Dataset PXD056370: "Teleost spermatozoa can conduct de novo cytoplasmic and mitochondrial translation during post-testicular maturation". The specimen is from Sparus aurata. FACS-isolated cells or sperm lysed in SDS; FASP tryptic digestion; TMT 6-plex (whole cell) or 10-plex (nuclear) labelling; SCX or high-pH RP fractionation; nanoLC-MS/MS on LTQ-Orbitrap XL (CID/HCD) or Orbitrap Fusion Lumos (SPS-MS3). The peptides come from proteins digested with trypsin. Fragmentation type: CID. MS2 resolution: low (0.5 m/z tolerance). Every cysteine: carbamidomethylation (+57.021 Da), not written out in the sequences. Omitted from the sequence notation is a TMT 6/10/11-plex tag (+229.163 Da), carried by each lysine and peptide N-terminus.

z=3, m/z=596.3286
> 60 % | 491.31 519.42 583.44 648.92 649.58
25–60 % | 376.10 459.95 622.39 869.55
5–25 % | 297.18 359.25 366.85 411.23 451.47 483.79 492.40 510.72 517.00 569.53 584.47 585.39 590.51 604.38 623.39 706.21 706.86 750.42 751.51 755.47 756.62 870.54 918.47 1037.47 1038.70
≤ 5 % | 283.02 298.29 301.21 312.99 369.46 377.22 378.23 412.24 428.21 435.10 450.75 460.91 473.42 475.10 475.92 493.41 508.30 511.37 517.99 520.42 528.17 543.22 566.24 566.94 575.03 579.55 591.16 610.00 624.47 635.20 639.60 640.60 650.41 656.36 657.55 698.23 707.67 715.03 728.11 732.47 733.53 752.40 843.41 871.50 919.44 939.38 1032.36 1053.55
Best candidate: EPISVNPAQMDK, secure, 99%
PTMs: only the fixed ones
Theoretical neutral mass: 1785.9701 Da
Mass error: -3.4 ppm
Cleavages seen: 8 of 11
From protein: Carbonic anhydrase (cahz, A0A671VMP8)
Position in protein: 213-224
Organism: Sparus aurata
Precursor neutral mass: 1785.964 Da
Order not fixed by the main ion series: E1-S4
What each peak is: 491.31 y(2)+; 622.39 y(3)+; 750.42 y(4)+; 411.23 y(5)++; 918.47 y(6)+; 459.95 y(6)++; 517.00 y(7)++; 566.24 y(8)++; 656.36 b(4)+; 755.47 b(5)+; 869.55 b(6)+; 483.79 b(7)++; 1037.47 b(8)+; 519.42 b(8)++; 583.44 b(9)++; 648.92 b(10)++; 706.86 b(11)++; 604.38 y(3)-H2O+; 732.47 y(4)-H2O+; 376.10 y(1)+ or y(4)++; 492.40 y(2)+ isotope; 623.39 y(3)+ isotope; 657.55 b(4)+ isotope; 751.51 y(4)+ isotope; 756.62 b(5)+ isotope; 870.54 b(6)+ isotope; 919.44 y(6)+ isotope